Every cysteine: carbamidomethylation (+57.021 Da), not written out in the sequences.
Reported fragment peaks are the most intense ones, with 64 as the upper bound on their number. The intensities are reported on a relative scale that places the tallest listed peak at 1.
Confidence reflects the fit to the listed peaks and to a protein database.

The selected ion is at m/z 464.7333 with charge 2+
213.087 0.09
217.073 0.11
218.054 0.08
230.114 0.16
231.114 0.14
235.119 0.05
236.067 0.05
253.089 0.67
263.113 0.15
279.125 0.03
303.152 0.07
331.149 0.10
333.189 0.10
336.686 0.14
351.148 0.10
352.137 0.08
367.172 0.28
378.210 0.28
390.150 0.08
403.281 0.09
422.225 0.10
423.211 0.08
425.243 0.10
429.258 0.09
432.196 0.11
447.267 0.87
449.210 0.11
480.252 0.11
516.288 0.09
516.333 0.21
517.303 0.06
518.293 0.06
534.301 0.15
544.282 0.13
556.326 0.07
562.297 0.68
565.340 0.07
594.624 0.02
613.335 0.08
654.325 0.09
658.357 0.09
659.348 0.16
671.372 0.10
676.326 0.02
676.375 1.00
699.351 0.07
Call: DHPVIHPN (95%)
Modified residues: none
Elemental formula: C41H61N13O12
Calculated monoisotopic mass: 927.4563 Da
Error: -4.5 ppm
Matched intensity: 60%
Bonds covered: 4 of 7
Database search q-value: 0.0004
Protein: Choline dehydrogenase, mitochondrial (Chdh, Q8BJ64)
Taxon: Mus musculus
Specificity: one end was not made by the enzyme
Order taken from the database: D1-H2, P3-V4, P7-N8
Fragment assignments: 230.114 = y2; 367.172 = y3; 480.252 = y4; 676.375 = y6; 253.089 = b2; 449.210 = b4; 562.297 = b5; 699.351 = b6; 213.087 = y2-17; 659.348 = y6-17; 544.282 = b5-18; 534.301 = a5; 235.119 = int HP; 447.267 = int HPVI

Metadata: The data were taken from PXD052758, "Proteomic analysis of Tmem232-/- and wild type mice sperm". The sample comes from Mus musculus. The proteins were cleaved with trypsin. The mass spectrometer used for acquisition was timsTOF Pro. Note that fragments of known charge are reported as if singly charged.